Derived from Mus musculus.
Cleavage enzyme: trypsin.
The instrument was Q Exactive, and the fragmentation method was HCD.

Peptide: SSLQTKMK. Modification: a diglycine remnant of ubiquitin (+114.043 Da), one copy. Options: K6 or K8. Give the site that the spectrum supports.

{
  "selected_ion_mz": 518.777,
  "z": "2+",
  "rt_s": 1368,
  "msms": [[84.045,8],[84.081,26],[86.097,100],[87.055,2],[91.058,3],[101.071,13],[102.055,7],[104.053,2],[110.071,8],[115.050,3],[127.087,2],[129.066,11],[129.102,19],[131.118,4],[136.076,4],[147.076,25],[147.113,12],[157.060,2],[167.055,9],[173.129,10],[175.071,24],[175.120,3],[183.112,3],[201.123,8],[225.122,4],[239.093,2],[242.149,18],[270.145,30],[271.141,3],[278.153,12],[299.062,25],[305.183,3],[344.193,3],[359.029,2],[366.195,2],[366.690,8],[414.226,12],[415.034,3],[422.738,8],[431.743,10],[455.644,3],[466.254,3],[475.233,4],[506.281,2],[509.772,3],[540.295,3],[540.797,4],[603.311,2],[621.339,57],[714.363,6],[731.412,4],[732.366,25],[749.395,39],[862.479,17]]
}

The modification is located at K6, i.e. SSLQTK[+114.0429]MK. Supporting ion data: y1 at 147.113 and y2 at 278.153. Fit: K6, not K8.

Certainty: 99%
Labelled peaks: imm(Q-NH3) 84.045, imm(K-NH3) 84.081, imm(L/I) 86.097, imm(Q) 101.071, imm(M) 104.053, y1-H2O 129.102, a2 147.076, y1 147.113, b2-H2O 157.060, int. SL-CO 173.129, b2 175.071, int. SL-H2O 183.112, int. SL 201.123, int. LQ 242.149, b3-H2O 270.145, y2 278.153, int. TK[+114.0429] 344.193, y5-H2O 2+ 366.195, y5-NH3 2+ 366.690, y6-H2O 2+ 422.738, y6 2+ 431.743, y7-H2O 2+ 466.254, int. TK[+114.0429]M 475.233, precursor-H2O 2+ 509.772, y4 621.339, y5-NH3 732.366, y5 749.395, y6 862.479